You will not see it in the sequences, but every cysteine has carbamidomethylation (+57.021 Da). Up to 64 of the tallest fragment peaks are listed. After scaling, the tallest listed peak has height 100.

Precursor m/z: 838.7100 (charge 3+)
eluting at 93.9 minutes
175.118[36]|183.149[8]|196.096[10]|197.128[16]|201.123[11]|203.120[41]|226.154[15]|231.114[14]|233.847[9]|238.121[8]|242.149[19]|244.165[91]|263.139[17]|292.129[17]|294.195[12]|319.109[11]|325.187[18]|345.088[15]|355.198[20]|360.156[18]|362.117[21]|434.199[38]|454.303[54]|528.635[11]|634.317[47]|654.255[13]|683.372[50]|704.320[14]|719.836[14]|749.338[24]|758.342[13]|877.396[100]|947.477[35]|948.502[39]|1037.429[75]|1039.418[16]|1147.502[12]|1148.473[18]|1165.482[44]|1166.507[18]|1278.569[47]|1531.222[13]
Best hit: VMEMYQ(deam)PSAVVLQCGADSLSGDR [about even, 60%]; alternatively VMEMYQPSAVVLQCGADSLSGDR selected as M+1 [less likely, 30%]
The 1 Da shift has two readings: isotope or deamidation.
Protein: Histone deacetylase 2 (HDAC2, Q92769)
Location: 249-271
Protein's organism: Homo sapiens
Neutral mass: 2513.108 Da
Fragment ions, taking the likeliest candidate: y1 = 175.118, internal SL = 201.123, a2 = 203.120, b2 = 231.114, internal LQ = 242.149, internal PSAV = 355.198, b3 = 360.156, y4 = 434.199, y6 = 634.317, b5 = 654.255, y7 = 749.338, y9 = 877.396, y10 = 1037.429, y11 = 1165.482, y12 = 1278.569

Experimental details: The specimen is from Homo sapiens. Conditions of this sample: material: cultured cells; fraction: HILIC fraction 12. The peptides result from digestion with trypsin. Fragmentation: HCD.